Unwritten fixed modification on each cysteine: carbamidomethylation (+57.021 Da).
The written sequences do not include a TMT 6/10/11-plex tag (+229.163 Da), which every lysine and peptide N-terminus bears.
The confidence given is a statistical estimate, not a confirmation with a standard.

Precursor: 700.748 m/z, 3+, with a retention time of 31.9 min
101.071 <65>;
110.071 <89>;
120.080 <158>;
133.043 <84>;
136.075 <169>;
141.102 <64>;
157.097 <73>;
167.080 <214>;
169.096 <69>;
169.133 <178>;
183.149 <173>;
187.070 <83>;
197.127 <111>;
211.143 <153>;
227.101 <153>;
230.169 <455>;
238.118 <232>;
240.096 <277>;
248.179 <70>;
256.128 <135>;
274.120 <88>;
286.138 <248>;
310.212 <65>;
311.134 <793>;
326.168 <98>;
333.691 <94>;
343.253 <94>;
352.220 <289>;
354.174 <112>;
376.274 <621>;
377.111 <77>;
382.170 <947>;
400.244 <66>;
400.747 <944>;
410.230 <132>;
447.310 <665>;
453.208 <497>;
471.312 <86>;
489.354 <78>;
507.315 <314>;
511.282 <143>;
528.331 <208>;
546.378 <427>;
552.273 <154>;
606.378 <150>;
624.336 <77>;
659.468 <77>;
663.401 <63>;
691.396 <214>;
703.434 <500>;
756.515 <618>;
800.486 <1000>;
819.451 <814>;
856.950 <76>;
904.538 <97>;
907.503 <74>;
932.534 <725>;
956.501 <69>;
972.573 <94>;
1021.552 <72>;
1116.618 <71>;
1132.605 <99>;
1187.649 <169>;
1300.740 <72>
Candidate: LQGYQLPSALPPVMK
Probability correct: 99%
Other possibilities: n/a
Mods: only the fixed ones | Elemental formula: C92[13C]8H164N20[15N]2O24S | Monoisotopic mass: 2099.2219 Da | Taxon: Gallus gallus | Order not shown by the fragments: P7-S8
Annotated peaks:
376.274 → y1
507.315 → y2
606.378 → y3
703.434 → y4
352.220 → y4^2
800.486 → y5
400.747 → y5^2
343.253 → b1
471.312 → b2
528.331 → b3
691.396 → b4
819.451 → b5
932.534 → b6
1116.618 → b8
1187.649 → b9
1300.740 → b10
663.401 → a4
904.538 → a6
169.133 → PV-28 internal
183.149 → LP-28 internal
197.127 → PV internal
211.143 → LP internal
238.118 → PSA-18 internal
256.128 → PSA internal
101.071 → imm(Q)
136.075 → imm(Y)
230.169 → whole tag

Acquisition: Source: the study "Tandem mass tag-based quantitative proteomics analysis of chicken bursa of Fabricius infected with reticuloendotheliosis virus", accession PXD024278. Source organism: Gallus gallus. Sample details: strain: specific-pathogen-free chicken; material: bursa of Fabricius; fraction: 8. Proteins were digested with trypsin. Setup: Q Exactive Plus, HCD.